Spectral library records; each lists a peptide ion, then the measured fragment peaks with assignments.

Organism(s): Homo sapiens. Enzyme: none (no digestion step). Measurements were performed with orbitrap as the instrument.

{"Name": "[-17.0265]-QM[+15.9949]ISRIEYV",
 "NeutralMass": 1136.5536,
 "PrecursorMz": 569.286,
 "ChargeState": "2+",
 "msms": [[84.0443, 6, "a1"], [84.0818, 9], [86.0972, 57, "L/I immonium"], [87.0561, 1], [101.0718, 7, "Q immonium"], [102.0556, 8, "E immonium"], [110.0716, 2], [118.0868, 34, "y1"], [119.0500, 2], [120.0813, 6], [129.1029, 10], [132.1022, 9], [136.0762, 100, "Y immonium"], [173.1287, 5, "internal-IS-CO"], [185.0925, 2], [195.0770, 13, "b2-CH4SO"], [197.1290, 2], [201.1230, 2, "internal-IS"], [203.1031, 6], [212.1032, 2], [215.1386, 4, "internal-IE-CO"], [227.1291, 2], [231.0984, 4], [235.1450, 3], [242.1490, 2], [243.1339, 7, "internal-IE"], [245.1389, 10], [247.1076, 3], [249.1594, 5], [258.1102, 1], [259.0762, 25, "b2"], [264.1222, 2], [275.1023, 2], [281.1501, 30, "y2"], [333.1562, 10], [344.1636, 6, "a3"], [350.6924, 5], [359.1333, 2], [372.1587, 3, "b3"], [414.6495, 2], [423.6526, 6], [430.6632, 2], [432.6505, 2], [447.6744, 4], [455.6510, 3], [458.2698, 2], [459.1944, 3, "b4"], [459.2200, 4], [479.6954, 8], [486.2655, 8], [488.2400, 4], [489.1908, 4], [503.1893, 2], [513.2643, 2], [518.2017, 1], [519.7454, 2], [529.2305, 5], [536.2361, 2], [547.7455, 2], [551.2941, 4, "b5-CH4SO"], [599.3568, 7], [615.2919, 16, "b5"], [662.3290, 2], [664.3760, 2, "b6-CH4SO"], [679.3738, 5, "y5"], [700.3768, 6], [728.3796, 10, "b6"], [729.3710, 2], [748.4009, 4, "y6-H2O"], [762.4153, 1], [765.4313, 13], [766.4147, 31, "y6"], [781.2561, 4], [791.3722, 2], [793.4223, 56, "b7-CH4SO"], [829.4266, 10, "a7"], [830.3488, 8], [857.4232, 85, "b7"], [878.4325, 2], [879.5040, 12, "y7"], [880.4931, 4], [891.4197, 2], [892.2906, 7], [905.4171, 2], [907.4510, 9], [913.3817, 8], [928.4810, 7], [929.4997, 1], [941.3727, 5], [956.4901, 9, "b8-CH4SO"], [959.3894, 43], [975.4807, 2], [990.4197, 5], [992.4887, 3, "a8"], [1020.4850, 20, "b8"], [1021.4756, 7], [1023.3879, 21], [1072.4734, 73], [1089.4587, 4], [1119.4862, 12]]}
ID confidence: almost certain

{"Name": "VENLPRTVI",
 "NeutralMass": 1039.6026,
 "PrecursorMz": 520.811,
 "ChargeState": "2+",
 "msms": [[72.0778, 32], [74.0611, 2, "T immonium"], [84.0453, 3, "E-H2O immonium"], [84.0816, 5], [86.0971, 38, "L/I immonium"], [87.0560, 5, "N immonium"], [89.0717, 3], [101.0715, 3], [102.0555, 6, "E immonium"], [110.0717, 3], [118.0870, 6], [120.0814, 6], [129.1030, 9], [132.1025, 11, "y1"], [136.0763, 15], [166.0866, 3], [167.0559, 5], [173.1292, 6], [175.0871, 2], [175.1088, 6], [183.0769, 2], [183.1136, 3], [185.1655, 7], [189.0871, 2], [199.1808, 4], [200.1048, 5], [200.1398, 8, "internal-NL-CO"], [201.1239, 45, "a2"], [213.1608, 2, "y2-H2O"], [216.9834, 2], [217.0826, 2], [221.0923, 4], [223.0652, 2], [226.0826, 2, "internal-EN-H2O"], [227.1037, 2], [228.1352, 2, "internal-NL"], [229.1189, 38, "b2"], [229.1562, 1], [243.1346, 1], [244.0927, 6, "internal-EN"], [254.1609, 1, "internal-PR"], [259.0754, 2], [277.0873, 2], [283.1111, 2], [299.0634, 10], [311.1057, 2], [315.1316, 4], [338.1743, 3], [339.1677, 1], [343.1622, 25, "b3"], [346.9760, 2], [352.6504, 1], [385.1729, 1], [417.0369, 2], [426.2835, 2], [428.2518, 2, "a4"], [441.2652, 2], [454.2806, 2, "internal-PRTV"], [456.2469, 1, "b4"], [472.2896, 4], [488.3217, 2, "y4"], [505.2002, 2], [557.2625, 1], [567.3665, 2, "y5-H2O"], [568.3477, 3, "y5-NH3"], [585.3739, 92, "y5"], [601.1128, 8], [638.2773, 2], [681.4074, 3], [686.2817, 1], [690.9467, 2], [697.2551, 1], [698.4585, 16, "y6"], [704.2915, 4], [751.3642, 3], [782.4507, 1], [784.2921, 1], [792.4334, 2, "b7-H2O"], [795.4697, 5, "y7-NH3"], [810.4585, 5], [812.5006, 100, "y7"], [815.3567, 3], [827.4109, 1], [839.4124, 2], [864.4564, 1], [881.5269, 4, "a8"], [909.5162, 4, "b8"], [923.5348, 3, "y8-H2O"], [924.5276, 4], [941.5457, 21, "y8"], [941.5963, 2], [952.5135, 6]]}
ID confidence: almost certain

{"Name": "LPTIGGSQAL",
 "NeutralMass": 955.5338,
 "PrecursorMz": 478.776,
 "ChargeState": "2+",
 "msms": [[70.0661, 21, "P immonium"], [72.0818, 33], [74.0609, 9, "T immonium"], [84.0453, 22, "Q-NH3 immonium"], [84.0819, 5], [84.2256, 2], [86.0974, 100, "L/I immonium"], [87.0561, 2], [101.0717, 11, "Q immonium"], [102.0558, 2], [110.0719, 3], [118.0868, 5], [120.0813, 21], [129.0667, 3], [129.1025, 8], [132.1023, 60, "y1"], [136.0760, 2], [145.0971, 1], [155.0815, 1], [157.1342, 6], [173.0922, 2], [173.1289, 3], [183.1144, 2], [183.1499, 4, "a2"], [185.1292, 2, "y2-H2O"], [187.1443, 3], [197.1302, 2], [198.0884, 2], [198.1732, 2], [199.1082, 3], [201.1237, 4], [203.1395, 15, "y2"], [209.0897, 2], [211.1447, 4, "b2"], [215.1399, 14], [216.0993, 1], [219.1505, 22], [221.1295, 2], [227.1749, 3], [233.1501, 40], [243.1344, 2], [247.1445, 21], [249.1240, 7], [279.1710, 6], [288.0963, 18], [294.1820, 4, "b3-H2O"], [312.1927, 7, "b3"], [313.6865, 1], [330.1799, 1], [342.2045, 2], [348.1928, 9], [361.2225, 1], [362.2081, 18], [369.2123, 4, "internal-PTIG"], [370.6439, 4], [383.1736, 3], [385.2570, 2], [397.2813, 2, "a4"], [397.3544, 9], [398.1632, 2], [407.2626, 2, "b4-H2O"], [412.1626, 2], [412.6538, 1], [421.1674, 26], [425.2766, 2, "b4"], [447.7058, 1], [448.6925, 2], [456.7122, 2], [461.2804, 7], [461.6935, 2], [470.7029, 19], [482.3021, 1, "b5"], [490.3387, 1], [495.2638, 1], [496.8355, 2], [518.3386, 8], [539.3181, 2, "b6"], [608.3398, 10, "b7-H2O"], [625.3702, 7], [626.3569, 8, "b7"], [629.2207, 1], [641.3254, 2], [643.3872, 7], [644.3781, 4], [712.3695, 1], [726.4137, 2, "a8"], [732.2493, 3], [736.4025, 4, "b8-H2O"], [737.3911, 3, "b8-NH3"], [749.5505, 1], [754.4076, 8, "b8"], [756.3948, 1], [808.4323, 1], [825.4469, 1, "b9"], [843.3372, 12], [846.4746, 3], [857.3589, 3], [874.4758, 3], [885.3964, 3], [956.4316, 39]]}
ID confidence: almost certain